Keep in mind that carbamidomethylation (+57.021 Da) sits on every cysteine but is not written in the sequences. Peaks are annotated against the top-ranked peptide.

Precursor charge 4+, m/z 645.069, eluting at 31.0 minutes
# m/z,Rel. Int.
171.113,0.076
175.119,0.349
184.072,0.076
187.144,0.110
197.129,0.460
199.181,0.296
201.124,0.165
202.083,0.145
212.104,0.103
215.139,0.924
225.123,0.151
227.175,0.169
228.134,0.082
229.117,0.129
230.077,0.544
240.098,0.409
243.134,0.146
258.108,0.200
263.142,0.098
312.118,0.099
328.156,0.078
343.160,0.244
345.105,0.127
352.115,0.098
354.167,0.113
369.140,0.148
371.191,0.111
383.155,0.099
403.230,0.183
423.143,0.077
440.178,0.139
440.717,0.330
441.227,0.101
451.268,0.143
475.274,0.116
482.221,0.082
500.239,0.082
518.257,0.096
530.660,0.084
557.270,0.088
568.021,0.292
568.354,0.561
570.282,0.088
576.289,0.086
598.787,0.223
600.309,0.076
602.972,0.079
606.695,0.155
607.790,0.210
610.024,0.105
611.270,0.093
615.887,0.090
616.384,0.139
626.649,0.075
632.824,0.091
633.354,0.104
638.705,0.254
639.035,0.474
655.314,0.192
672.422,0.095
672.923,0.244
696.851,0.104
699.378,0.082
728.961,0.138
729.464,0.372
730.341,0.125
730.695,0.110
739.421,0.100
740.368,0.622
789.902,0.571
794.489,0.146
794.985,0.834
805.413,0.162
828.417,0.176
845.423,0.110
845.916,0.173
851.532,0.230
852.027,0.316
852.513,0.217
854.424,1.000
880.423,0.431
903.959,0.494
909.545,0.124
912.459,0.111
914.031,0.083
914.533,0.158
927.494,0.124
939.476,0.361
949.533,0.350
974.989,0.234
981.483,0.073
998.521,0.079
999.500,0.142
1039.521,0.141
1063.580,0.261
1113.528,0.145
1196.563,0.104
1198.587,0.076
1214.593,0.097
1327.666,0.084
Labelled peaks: 175.119 y1; 403.230 y3; 518.257 y4; 655.314 y5; 880.423 y7; 440.717 y7²⁺; 632.824 y10²⁺; 696.851 y11²⁺; 740.368 y12²⁺; 789.902 y13²⁺; 854.424 y14²⁺; 903.959 y15²⁺; 602.972 y15³⁺; 939.476 y16²⁺; 626.649 y16³⁺; 974.989 y17²⁺; 1039.521 y18²⁺; 243.134 b2; 500.239 b4; 845.423 y14-H2O²⁺; 845.916 y14-NH3²⁺; 225.123 b2-H2O; 354.167 b3-H2O; 482.221 b4-H2O; 611.270 b5-H2O; 215.139 a2; 371.191 internal-IEQ
Suggested sequence: EIEQEAAVEVSQLRDPQHDLDR
P(correct): 0.99
Mods: none | Elemental formula: C107H173N33O41 | Calculated monoisotopic mass: 2576.2467 Da | Share of listed intensity explained: 36% | Bond coverage: 15 of 21 | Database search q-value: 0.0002 | Neutral mass: 2576.247 Da

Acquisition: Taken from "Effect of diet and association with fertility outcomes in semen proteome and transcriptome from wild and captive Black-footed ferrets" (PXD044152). organism=Mustela nigripes. Sample details: material: semen (pooled by diet group); method: C18 nanoLC 60 min, Orbitrap Exploris 480, data-dependent acquisition. Peptides were generated by digestion with trypsin.